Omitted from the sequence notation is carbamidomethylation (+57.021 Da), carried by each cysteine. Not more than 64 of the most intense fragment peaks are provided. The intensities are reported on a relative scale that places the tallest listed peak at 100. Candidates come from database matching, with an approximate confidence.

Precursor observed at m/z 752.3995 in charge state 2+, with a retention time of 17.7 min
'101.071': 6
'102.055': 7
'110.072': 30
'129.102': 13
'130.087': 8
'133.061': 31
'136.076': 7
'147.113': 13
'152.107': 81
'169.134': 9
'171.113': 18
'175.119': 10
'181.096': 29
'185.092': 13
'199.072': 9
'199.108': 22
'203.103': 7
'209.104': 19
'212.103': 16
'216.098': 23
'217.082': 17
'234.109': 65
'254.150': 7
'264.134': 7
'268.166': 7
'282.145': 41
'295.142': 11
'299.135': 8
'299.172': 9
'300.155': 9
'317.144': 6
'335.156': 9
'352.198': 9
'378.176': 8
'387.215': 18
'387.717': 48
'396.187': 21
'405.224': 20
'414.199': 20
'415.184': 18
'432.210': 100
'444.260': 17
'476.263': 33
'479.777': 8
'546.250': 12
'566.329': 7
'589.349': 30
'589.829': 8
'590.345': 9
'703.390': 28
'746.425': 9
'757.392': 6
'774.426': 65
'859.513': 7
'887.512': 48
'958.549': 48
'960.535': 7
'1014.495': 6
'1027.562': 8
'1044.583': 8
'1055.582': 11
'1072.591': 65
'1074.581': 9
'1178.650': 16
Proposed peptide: HAK(+68.03)AINALANPTTN
Chance of being right: 90%
Competing matches: none found
Chemical formula: C65H106N20O21 | Calculated mass: 1502.7841 Da | Precursor error: +0.2 ppm | Precursor neutral mass: 1502.784 Da | Order taken from the database: H1-A2
Assigned peaks:
ion	m/z
immonium H	110.07
y1	133.06
int(PT-CO)	171.11
int(PT-H2O)	181.10
int(TT-H2O)	185.09
int(PT)	199.11
int(TT)	203.10
b2	209.10
int(NP)	212.10
y2-H2O	216.10
y2-NH3	217.08
y2	234.11
int(AK(+68.03))	268.17
int(PTT-H2O)	282.15
int(AIN)	299.17
int(PTT)	300.16
y3-H2O	317.14
y3	335.16
b3-H2O	387.22
b7++	387.72
b3	405.22
y4-H2O	414.20
y4-NH3	415.18
y4	432.21
b8++	444.26
b4	476.26
b9++	479.78
y5	546.25
b5	589.35
b6	703.39
b7	774.43
a8	859.51
b8	887.51
b9	958.55
b10	1072.59

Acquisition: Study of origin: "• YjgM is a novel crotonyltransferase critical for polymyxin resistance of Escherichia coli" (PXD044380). Biological source: Escherichia coli. The sample: material: whole-cell protein; genotype: wild type; extract: crotonyl-lysine peptide enrichment. Enzymatic digestion was performed using trypsin. Fragmentation: HCD; instrument: Q Exactive.